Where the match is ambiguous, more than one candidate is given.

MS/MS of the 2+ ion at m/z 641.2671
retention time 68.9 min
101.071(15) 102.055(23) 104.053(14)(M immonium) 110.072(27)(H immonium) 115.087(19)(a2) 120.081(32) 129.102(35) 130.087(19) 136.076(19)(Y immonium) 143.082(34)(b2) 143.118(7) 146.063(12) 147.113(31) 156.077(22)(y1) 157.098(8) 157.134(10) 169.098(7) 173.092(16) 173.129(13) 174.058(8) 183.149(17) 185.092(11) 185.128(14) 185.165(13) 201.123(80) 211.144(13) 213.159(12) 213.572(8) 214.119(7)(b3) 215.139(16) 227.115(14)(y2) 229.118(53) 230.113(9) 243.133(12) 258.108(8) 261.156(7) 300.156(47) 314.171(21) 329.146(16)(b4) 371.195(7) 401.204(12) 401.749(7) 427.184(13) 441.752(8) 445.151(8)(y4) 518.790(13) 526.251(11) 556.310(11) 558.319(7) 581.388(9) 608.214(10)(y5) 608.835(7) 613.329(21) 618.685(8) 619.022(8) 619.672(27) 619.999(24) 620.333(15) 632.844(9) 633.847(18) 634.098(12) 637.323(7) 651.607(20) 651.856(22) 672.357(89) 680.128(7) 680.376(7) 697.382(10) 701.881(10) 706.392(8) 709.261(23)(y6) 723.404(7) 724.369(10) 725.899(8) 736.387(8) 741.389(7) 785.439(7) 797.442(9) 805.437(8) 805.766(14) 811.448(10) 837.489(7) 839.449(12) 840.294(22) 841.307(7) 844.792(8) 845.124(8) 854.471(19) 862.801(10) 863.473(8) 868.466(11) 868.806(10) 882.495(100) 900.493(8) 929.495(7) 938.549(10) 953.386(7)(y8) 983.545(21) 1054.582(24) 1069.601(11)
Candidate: AAADLMTYCDAH - 0.90
Modified residues: none; Calculated monoisotopic mass: 1280.5166 Da; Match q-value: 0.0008; Protein match: Guanine nucleotide-binding protein G(I)/G(S)/G(O) subunit gamma-3 (Gng3, P63216); Protein positions: 37-48; Taxon: Mus musculus; Specificity: one end was not made by the enzyme

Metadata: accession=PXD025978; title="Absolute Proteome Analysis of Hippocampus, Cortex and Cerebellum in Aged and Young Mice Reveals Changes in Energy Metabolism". The sample was sourced from Mus musculus. The sample: strain: C57BL/10J; extract: SDS lysate, MED FASP LysC and trypsin digest. Protease: trypsin. Acquisition: HCD on Q Exactive HF.